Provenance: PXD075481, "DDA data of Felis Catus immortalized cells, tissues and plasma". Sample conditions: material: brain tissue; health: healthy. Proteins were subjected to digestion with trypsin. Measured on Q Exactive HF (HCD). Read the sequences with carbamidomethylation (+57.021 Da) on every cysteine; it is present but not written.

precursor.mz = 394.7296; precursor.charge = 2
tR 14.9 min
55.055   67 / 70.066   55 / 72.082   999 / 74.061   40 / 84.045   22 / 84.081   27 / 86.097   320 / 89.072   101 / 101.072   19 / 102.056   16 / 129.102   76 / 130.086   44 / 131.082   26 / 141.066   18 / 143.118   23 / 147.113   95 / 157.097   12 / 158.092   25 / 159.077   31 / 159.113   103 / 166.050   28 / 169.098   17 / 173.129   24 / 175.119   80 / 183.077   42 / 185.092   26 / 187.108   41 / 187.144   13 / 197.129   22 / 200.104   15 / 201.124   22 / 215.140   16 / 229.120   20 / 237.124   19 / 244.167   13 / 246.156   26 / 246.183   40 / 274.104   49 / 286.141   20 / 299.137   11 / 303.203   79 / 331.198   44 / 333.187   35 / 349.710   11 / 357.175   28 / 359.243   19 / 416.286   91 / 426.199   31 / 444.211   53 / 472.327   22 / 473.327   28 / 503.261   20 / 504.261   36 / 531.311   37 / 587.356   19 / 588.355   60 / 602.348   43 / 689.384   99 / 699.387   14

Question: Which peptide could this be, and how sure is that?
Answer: VSADLGVK (0.99)

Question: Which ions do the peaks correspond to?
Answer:
72.08	imm V
84.08	imm K-NH3
86.10	imm L/I
129.10	y1-H2O+
130.09	y1-NH3+
131.08	int SA-CO
141.07	int SA-H2O
147.11	y1+
157.10	int GV
159.08	int SA
159.11	a2+
169.10	b2-H2O+
187.11	b2+
201.12	int DL-CO
229.12	int DL
246.18	y2+
274.10	int SAD
286.14	int DLG
303.20	y3+
357.18	int ADLG
416.29	y4+
531.31	y5+
602.35	y6+
689.38	y7+